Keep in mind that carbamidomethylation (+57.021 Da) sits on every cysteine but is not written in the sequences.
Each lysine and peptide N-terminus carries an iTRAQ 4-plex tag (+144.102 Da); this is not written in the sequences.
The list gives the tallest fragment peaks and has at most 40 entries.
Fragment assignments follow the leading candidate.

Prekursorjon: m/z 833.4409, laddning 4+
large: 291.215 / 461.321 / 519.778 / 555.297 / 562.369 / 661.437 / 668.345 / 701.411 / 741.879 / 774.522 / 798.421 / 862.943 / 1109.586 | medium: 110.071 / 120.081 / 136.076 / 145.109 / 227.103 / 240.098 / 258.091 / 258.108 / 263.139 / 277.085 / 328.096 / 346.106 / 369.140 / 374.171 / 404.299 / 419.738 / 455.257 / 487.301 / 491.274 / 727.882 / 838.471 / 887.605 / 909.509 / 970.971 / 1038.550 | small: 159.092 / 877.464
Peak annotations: 291.215 y1 +K | 404.299 y2 +I | 461.321 y3 +G | 562.369 y4 +T | 661.437 y5 +V | 774.522 y6 +L | 887.605 y7 +I | 877.464 y22+++ | 491.274 b3 +QFA | 701.411 b5 +PI | 838.471 b6 +H | 419.738 b6++ | 909.509 b7 +A | 455.257 b7++ | 1038.550 b8 +E | 519.778 b8++ | 1109.586 b9 +A | 555.297 b9++ | 668.345 b11++ +PE | 741.879 b12++ +F | 798.421 b13++ +I | 862.943 b14++ +E | 970.971 b16-H2O++ | 227.103 PE internal | 240.098 EQ-H2O internal | 258.108 EQ internal | 277.085 EM[Oxidation] internal | 374.171 PEF internal | 110.071 imm H | 120.081 imm F | 145.109 whole tag
Best hit: QFAPIHAEAPEFIEM[Oxidation]SVEQEILVTGIK
P(correct): 99%
Modifications: oxidation on M15; Chemical formula: C146[13C]6H240N34[15N]2O45S; Monoisotopic mass: 3329.7461 Da; Explained intensity: 87%; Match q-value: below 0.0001; Observed mass: 3329.734 Da; Residues whose order the peaks leave open: Q1-A3, P4-I5, P10-E11, M15-E20

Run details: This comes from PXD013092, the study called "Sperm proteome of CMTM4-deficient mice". Sample organism: Mus musculus. Sample details: material: sperm; itraq mix: Cmtm4 knockout and wild type. Digestion was done with trypsin. Tandem mass spectra were obtained on Q Exactive.